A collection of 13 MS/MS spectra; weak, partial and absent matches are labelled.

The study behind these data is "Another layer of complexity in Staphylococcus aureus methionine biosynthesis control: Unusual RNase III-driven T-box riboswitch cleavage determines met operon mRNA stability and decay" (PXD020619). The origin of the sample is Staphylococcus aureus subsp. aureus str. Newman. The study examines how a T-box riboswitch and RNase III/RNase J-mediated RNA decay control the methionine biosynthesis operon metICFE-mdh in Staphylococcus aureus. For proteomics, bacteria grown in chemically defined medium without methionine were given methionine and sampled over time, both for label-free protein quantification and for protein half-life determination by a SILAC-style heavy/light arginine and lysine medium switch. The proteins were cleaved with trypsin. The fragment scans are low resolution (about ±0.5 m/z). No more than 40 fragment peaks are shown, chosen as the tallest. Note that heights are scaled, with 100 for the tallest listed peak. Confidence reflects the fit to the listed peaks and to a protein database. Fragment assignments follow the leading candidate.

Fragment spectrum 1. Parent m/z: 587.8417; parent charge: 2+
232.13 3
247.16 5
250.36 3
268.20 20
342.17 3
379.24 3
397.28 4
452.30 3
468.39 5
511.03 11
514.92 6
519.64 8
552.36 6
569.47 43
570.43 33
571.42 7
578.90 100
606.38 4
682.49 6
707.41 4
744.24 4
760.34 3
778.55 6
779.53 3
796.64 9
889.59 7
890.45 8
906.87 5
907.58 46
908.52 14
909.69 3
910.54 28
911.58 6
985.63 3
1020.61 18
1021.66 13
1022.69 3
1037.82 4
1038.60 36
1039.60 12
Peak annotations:
* 247.16 = b2-H2O
* 250.36 = y2-H2O
* 268.20 = y2
* 397.28 = y3
* 468.39 = y4
* 511.03 = b9++ or y9-H2O++
* 552.36 = y5-NH3
* 569.47 = y5
* 578.90 = precursor-H2O++
* 606.38 = b5
* 682.49 = y6
* 707.41 = b6
* 796.64 = y7
* 889.59 = b8-H2O
* 890.45 = b8-NH3
* 907.58 = b8
* 908.52 = b8 iso1
* 910.54 = y8
* 911.58 = y8 iso1
* 1020.61 = b9
* 1038.60 = y9
* 1039.60 = y9 iso1
Suggested sequence: K[Label:13C(6)15N(2)]QNNITAEIK[Label:13C(6)15N(2)]
Conf.: confident
Modifications: a heavy SILAC label on K1 and a heavy SILAC label on K10
Error: +0.0 ppm
Backbone bonds with an ion: 9 of 9
Protein: D-alanine--D-alanine ligase (ddl, A6QIS7)

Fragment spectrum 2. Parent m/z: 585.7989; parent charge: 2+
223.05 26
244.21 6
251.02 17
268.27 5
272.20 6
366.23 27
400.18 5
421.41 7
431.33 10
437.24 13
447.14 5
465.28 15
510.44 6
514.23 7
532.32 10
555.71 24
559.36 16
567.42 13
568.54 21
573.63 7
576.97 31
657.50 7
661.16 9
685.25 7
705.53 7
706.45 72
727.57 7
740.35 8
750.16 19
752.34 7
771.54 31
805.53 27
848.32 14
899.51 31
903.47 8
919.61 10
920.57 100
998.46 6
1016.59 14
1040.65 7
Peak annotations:
* 223.05 = a2
* 251.02 = b2
* 268.27 = y2
* 366.23 = b3
* 431.33 = y3
* 437.24 = a4
* 447.14 = b4-H2O
* 465.28 = b4
* 559.36 = y4
* 576.97 = precursor-H2O++
* 706.45 = y5
* 740.35 = b6
* 805.53 = y6
* 903.47 = b7
* 920.57 = y7
* 998.46 = b8-H2O
* 1016.59 = b8
Suggested sequence: SYDVFQYLK[Label:13C(6)15N(2)]
Conf.: confident
Modifications: a heavy SILAC label on K9
Error: -1.3 ppm
Backbone bonds with an ion: 7 of 8
Protein: Uncharacterized protein (NWMN_0414, A0A0H3K716)

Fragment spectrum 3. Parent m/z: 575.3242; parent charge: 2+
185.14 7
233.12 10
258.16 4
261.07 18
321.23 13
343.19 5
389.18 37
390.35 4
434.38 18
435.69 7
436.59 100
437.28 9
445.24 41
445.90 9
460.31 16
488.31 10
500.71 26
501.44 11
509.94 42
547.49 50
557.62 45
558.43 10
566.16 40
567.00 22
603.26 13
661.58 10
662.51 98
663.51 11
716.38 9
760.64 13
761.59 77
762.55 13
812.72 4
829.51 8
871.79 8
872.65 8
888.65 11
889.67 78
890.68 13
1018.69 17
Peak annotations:
* 185.14 = y1
* 233.12 = a2
* 261.07 = b2
* 321.23 = y2
* 389.18 = b3
* 390.35 = b3 iso1
* 434.38 = y3
* 445.24 = y7++
* 460.31 = a4
* 488.31 = b4
* 509.94 = y8++
* 547.49 = y4
* 566.16 = precursor-H2O++
* 603.26 = b5
* 662.51 = y5
* 663.51 = y5 iso1
* 716.38 = b6
* 761.59 = y6
* 762.55 = y6 iso1
* 829.51 = b7
* 872.65 = y7-NH3
* 889.67 = y7
* 890.68 = y7 iso1
* 1018.69 = y8
Suggested sequence: MEQVDLIK[Label:13C(6)15N(2)]R[Label:13C(6)15N(4)]
Conf.: confident
Modifications: a heavy SILAC label on K8 and a heavy SILAC label on R9
Error: -0.3 ppm
Backbone bonds with an ion: 8 of 8
Protein: HTH-type transcriptional regulator MgrA (mgrA, P0C1S0)

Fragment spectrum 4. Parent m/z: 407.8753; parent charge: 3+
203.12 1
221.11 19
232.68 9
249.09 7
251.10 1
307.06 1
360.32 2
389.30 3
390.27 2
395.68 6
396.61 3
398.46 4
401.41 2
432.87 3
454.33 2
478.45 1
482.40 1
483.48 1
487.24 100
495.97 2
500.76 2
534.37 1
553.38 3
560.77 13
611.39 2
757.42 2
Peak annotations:
* 221.11 = a2
* 249.09 = b2
* 389.30 = y3-NH3
* 487.24 = y7++
* 553.38 = y4
* 560.77 = y8++
Suggested sequence: TFYEQFK[Label:13C(6)15N(2)]DK[Label:13C(6)15N(2)]
Conf.: confident
Modifications: a heavy SILAC label on K7 and a heavy SILAC label on K9
Error: -0.6 ppm
Backbone bonds with an ion: 3 of 8
Protein: Xanthine phosphoribosyltransferase (xpt, A6QE68)

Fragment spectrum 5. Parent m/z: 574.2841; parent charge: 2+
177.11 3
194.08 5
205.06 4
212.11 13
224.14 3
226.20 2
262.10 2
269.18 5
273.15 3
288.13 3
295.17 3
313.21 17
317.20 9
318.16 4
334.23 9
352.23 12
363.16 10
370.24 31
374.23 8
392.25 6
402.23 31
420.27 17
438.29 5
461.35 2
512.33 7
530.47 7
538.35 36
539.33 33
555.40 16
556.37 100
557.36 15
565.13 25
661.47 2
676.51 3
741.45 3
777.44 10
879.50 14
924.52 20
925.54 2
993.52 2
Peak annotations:
* 224.14 = b2
* 269.18 = y2
* 565.13 = precursor-H2O++
* 676.51 = y5
* 777.44 = y6
* 879.50 = b7
* 924.52 = y7
* 925.54 = y7 iso1
* 993.52 = b8
Suggested sequence: SK[Label:13C(6)15N(2)]FTEYDNK[Label:13C(6)15N(2)]
Conf.: fairly confident
Modifications: a heavy SILAC label on K2 and a heavy SILAC label on K9
Error: +0.7 ppm
Backbone bonds with an ion: 5 of 8
Protein: Uncharacterized protein (NWMN_1645, A0A0H3K8U0)

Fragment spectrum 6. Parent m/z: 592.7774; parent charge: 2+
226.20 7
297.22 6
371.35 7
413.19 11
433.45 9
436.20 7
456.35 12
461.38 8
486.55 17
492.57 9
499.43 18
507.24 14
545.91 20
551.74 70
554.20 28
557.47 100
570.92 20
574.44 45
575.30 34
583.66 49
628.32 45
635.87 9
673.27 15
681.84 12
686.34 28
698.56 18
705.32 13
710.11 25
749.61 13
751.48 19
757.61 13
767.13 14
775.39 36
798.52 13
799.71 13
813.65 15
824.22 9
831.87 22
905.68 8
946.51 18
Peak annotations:
* 499.43 = y4
* 557.47 = b6
* 583.66 = precursor-H2O++
* 628.32 = y5
* 686.34 = b7
* 946.51 = b9
Suggested sequence: GIEEGAELFYG
Conf.: fairly confident
Modifications: none
Error: +0.4 ppm
Backbone bonds with an ion: 3 of 10
Protein: Putative aldehyde dehydrogenase (SAV2122, Q99SD6)
Termini: one end was not made by the enzyme

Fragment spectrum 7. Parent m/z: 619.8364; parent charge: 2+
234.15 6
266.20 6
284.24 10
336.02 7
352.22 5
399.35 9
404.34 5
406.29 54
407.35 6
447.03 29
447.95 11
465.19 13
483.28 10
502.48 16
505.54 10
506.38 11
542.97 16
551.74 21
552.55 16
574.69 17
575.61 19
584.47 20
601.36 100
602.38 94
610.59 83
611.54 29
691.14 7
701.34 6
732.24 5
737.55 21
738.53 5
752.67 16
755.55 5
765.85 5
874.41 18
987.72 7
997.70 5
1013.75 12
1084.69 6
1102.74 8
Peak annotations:
* 234.15 = b2-H2O
* 502.48 = b4
* 542.97 = b9++ or y9-H2O++
* 610.59 = precursor-H2O++
* 737.55 = y6
* 738.53 = y6 iso1
* 752.67 = b6
* 987.72 = y8
* 997.70 = b8
* 1102.74 = y9
Suggested sequence: K[Label:13C(6)15N(2)]DLHHLNMSK[Label:13C(6)15N(2)]
Conf.: confident
Modifications: a heavy SILAC label on K1 and a heavy SILAC label on K10
Error: +0.8 ppm
Backbone bonds with an ion: 5 of 9
Protein: RNA pseudouridylate synthase (NWMN_1742, A0A0H3K905)

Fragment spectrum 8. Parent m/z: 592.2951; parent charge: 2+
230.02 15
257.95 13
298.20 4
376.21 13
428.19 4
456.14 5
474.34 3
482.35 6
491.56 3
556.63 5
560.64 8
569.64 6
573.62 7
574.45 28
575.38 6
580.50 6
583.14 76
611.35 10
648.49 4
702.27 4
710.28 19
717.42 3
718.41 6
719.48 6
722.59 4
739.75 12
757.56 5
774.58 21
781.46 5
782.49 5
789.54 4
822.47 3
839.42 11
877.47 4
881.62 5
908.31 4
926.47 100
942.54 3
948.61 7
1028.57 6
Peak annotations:
* 230.02 = a2
* 257.95 = b2
* 456.14 = b4-H2O
* 474.34 = b4
* 482.35 = y4
* 583.14 = precursor-H2O++
* 611.35 = y5
* 702.27 = b6
* 710.28 = y6
* 822.47 = y7-NH3
* 839.42 = y7
* 908.31 = y8-H2O
* 926.47 = y8
* 948.61 = b8-H2O
Suggested sequence: [Carbamidomethyl]-SLSEVETYAK
Conf.: tentative

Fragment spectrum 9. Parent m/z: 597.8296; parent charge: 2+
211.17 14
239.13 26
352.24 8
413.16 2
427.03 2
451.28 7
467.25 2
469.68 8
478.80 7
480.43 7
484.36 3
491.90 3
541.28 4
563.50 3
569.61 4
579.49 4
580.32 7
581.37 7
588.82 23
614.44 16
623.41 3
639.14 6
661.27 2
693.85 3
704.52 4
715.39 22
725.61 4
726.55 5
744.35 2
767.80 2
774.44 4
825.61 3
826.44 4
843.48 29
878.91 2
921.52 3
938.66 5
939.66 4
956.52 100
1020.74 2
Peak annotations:
* 211.17 = a2
* 239.13 = b2
* 352.24 = b3
* 451.28 = y3
* 478.80 = y7++
* 480.43 = b4
* 563.50 = b5-H2O
* 581.37 = b5
* 588.82 = precursor-H2O++
* 614.44 = y4
* 715.39 = y5
* 726.55 = b6-H2O
* 744.35 = b6
* 826.44 = y6-NH3
* 843.48 = y6
* 938.66 = y7-H2O
* 956.52 = y7
Suggested sequence: [Delta:H(2)C(2)]-LVIQTYFER
Conf.: leaning

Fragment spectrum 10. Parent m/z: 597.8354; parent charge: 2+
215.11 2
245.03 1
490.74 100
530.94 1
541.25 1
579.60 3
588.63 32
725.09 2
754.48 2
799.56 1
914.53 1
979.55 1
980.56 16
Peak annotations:
* 215.11 = b2
* 490.74 = y9++
* 588.63 = precursor-H2O++
* 980.56 = y9
Suggested sequence: LTPENLAGMIK[Label:13C(6)15N(2)]
Conf.: fairly confident
Modifications: a heavy SILAC label on K11
Error: -0.6 ppm
Backbone bonds with an ion: 1 of 10
Protein: Aspartyl/glutamyl-tRNA(Asn/Gln) amidotransferase subunit B (gatB, A6QIC7)

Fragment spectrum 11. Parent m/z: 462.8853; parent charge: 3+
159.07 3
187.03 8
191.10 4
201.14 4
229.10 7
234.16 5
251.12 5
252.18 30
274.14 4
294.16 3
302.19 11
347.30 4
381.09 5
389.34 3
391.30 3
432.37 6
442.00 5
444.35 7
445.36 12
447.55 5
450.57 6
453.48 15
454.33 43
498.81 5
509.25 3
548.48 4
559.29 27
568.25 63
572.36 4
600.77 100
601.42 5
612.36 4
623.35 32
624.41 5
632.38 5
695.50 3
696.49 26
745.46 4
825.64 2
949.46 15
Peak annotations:
* 159.07 = a2
* 187.03 = b2
* 234.16 = y2-H2O
* 252.18 = y2
* 294.16 = b6-H2O++
* 391.30 = b4
* 498.81 = y8++
* 559.29 = b10-H2O++
* 568.25 = b10++
* 572.36 = y9++
* 600.77 = y10++
Suggested sequence: GEGFLTDHYDPK[Label:13C(6)15N(2)]
Conf.: fairly confident
Modifications: a heavy SILAC label on K12
Error: -0.2 ppm
Backbone bonds with an ion: 4 of 11
Protein: Zinc metallopeptidase (NWMN_1371, A0A0H3K868)

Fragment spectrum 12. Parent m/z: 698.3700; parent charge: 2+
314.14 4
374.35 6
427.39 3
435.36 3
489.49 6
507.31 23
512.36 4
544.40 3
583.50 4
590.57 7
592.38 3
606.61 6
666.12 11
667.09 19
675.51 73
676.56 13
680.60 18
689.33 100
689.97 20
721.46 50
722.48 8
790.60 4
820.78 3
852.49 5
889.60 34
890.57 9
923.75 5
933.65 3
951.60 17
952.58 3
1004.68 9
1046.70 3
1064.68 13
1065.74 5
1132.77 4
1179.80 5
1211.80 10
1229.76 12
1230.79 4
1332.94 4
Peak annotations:
* 374.35 = b3-H2O
* 427.39 = y3-H2O
* 489.49 = b4-H2O
* 507.31 = b4
* 544.40 = y4
* 675.51 = y5
* 676.56 = y5 iso1
* 689.33 = precursor-H2O++
* 721.46 = b6
* 722.48 = b6 iso1
* 790.60 = y6
* 852.49 = b7
* 889.60 = y7
* 890.57 = y7 iso1
* 933.65 = b8-H2O
* 951.60 = b8
* 952.58 = b8 iso1
* 1004.68 = y8
* 1046.70 = b9-H2O
* 1064.68 = b9
* 1065.74 = b9 iso1
* 1132.77 = y9
* 1211.80 = b10
* 1229.76 = y10
* 1230.79 = y10 iso1
Suggested sequence: R[Label:13C(6)15N(4)]PQDVDMVIFR[Label:13C(6)15N(4)]
Conf.: confident
Modifications: a heavy SILAC label on R1 and a heavy SILAC label on R11
Error: +0.8 ppm
Backbone bonds with an ion: 10 of 10
Protein: Isocitrate dehydrogenase [NADP] (icd, P65099)

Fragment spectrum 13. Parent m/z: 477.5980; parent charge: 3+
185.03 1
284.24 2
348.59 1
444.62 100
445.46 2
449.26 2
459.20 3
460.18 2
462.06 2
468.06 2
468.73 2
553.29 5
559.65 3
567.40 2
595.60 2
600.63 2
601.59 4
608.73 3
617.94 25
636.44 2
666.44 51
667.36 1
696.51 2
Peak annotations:
* 284.24 = y4++
* 444.62 = y10+++
* 553.29 = y8++
* 617.94 = y9++
* 636.44 = b5
* 666.44 = y10++
* 696.51 = y5
Suggested sequence: VPEYFVEFVK[Label:13C(6)15N(2)]R[Label:13C(6)15N(4)]
Conf.: confident
Modifications: a heavy SILAC label on K10 and a heavy SILAC label on R11
Error: -0.2 ppm
Backbone bonds with an ion: 6 of 10
Protein: Peptidase M20/M25/M40 family protein (NWMN_2230, A0A0H3KA43)